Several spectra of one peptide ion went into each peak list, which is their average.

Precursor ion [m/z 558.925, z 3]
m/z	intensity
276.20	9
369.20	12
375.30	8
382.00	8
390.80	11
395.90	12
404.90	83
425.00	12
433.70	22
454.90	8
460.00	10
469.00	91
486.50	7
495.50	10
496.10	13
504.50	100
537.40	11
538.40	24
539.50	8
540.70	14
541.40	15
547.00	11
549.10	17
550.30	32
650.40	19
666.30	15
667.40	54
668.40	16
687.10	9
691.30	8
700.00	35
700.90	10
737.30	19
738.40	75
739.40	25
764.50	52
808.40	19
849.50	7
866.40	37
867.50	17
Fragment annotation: 276.20 [y2 +EK] | 375.30 [y3 +V] | 538.40 [y4 +Y] | 866.40 [y7 +QAE] | 433.70 [y7^2] | 650.40 [y5-NH3] | 849.50 [y7-NH3] | 469.00 [b9^2 or y8^2] | 667.40 [y5 or b6] | 738.40 [y6 or b7] | 539.50 [y4 iso1] | 867.50 [y7 iso1]
Call: GHEDVEAAQAEYVEK [near certain, 99%]
Mods: none; Intensity explained: 38%; Taxon: Rattus norvegicus; Order not shown by the fragments: G1-A8, Q9-E11, E14-K15

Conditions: The sample originates from Rattus norvegicus. Fragmented using CID. Fragment masses are of low resolution, good to about 0.5 m/z.